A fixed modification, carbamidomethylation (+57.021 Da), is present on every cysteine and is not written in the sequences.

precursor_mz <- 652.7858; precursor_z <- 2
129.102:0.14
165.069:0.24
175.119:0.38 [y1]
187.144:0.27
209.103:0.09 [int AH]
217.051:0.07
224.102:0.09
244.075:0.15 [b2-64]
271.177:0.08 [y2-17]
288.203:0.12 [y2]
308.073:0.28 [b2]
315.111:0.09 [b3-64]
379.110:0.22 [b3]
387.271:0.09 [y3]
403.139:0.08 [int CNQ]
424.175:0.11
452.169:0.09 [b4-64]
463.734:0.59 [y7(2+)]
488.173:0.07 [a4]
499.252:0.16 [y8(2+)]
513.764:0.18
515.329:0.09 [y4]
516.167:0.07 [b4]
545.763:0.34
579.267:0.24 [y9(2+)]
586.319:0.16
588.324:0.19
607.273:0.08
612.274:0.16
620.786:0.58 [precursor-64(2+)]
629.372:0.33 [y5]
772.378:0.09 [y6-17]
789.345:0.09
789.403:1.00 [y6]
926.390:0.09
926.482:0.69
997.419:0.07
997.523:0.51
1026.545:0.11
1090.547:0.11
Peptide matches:
1. M(ox)CAHCNQVIR (99%)
Formula: C50H85N19O16S3 | Mass error: -1.0 ppm | Cleavages seen: 9 of 9 | Measured neutral mass: 1303.557 Da | Residues the ladder does not order: none

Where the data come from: The specimen is from Homo sapiens. Sample conditions: clinical group: histologically normal; time: fetal; material: gut; extract: basic reversed-phase peptide fractionation; method: basic reversed-phase fractionation, LTQ Orbitrap Elite; fraction: 16. Fragmentation: HCD.